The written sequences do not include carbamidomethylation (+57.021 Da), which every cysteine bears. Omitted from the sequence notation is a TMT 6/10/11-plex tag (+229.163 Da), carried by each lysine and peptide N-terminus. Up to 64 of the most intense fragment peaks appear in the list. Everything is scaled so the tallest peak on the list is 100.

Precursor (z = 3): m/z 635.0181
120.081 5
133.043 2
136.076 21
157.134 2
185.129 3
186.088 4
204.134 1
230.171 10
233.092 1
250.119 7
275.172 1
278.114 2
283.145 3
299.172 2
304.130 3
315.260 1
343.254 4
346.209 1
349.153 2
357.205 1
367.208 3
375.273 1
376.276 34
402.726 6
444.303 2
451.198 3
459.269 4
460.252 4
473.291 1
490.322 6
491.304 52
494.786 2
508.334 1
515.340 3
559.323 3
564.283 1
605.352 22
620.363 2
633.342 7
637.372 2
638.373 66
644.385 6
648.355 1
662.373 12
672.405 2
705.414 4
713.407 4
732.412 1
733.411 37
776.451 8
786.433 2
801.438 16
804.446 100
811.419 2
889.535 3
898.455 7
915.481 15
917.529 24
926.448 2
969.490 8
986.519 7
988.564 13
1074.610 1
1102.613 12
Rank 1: LFN[Deamidated]GAALANYFDK (confidence 0.99)
Modified residues: deamidation on N3
Chemical formula: C84[13C]8H137N17[15N]2O24
Precursor mass error: +1.7 ppm
Matched intensity: 87%
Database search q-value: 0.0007
Protein match: BRO1 domain-containing protein (CHLRE_01g004350v5, A0A2K3E4X9)
Residues: 228-240
Precursor neutral mass: 1902.032 Da
Stretches of unproven order: none
Ions assigned: 376.276 y1 | 491.304 y2 | 638.373 y3 | 801.438 y4 | 915.481 y5 | 986.519 y6 | 343.254 b1 | 490.322 b2 | 605.352 b3 | 662.373 b4 | 733.411 b5 | 804.446 b6 | 917.529 b7 | 988.564 b8 | 1102.613 b9 | 473.291 y2-H2O | 620.363 y3-H2O | 898.455 y5-NH3 | 969.490 y6-NH3 | 786.433 b6-H2O | 315.260 a1 | 705.414 a5 | 776.451 a6 | 889.535 a7 | 1074.610 a9 | 157.134 internal AL-CO | 185.129 internal AL | 186.088 internal AN | 250.119 internal NY-CO | 278.114 internal NY | 299.172 internal LAN | 349.153 internal ANY | 120.081 immonium F | 136.076 immonium Y | 230.171 whole tag

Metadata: The sample originates from Chlamydomonas reinhardtii. The proteins were cleaved with trypsin. Instrument and fragmentation method: Orbitrap Fusion, HCD.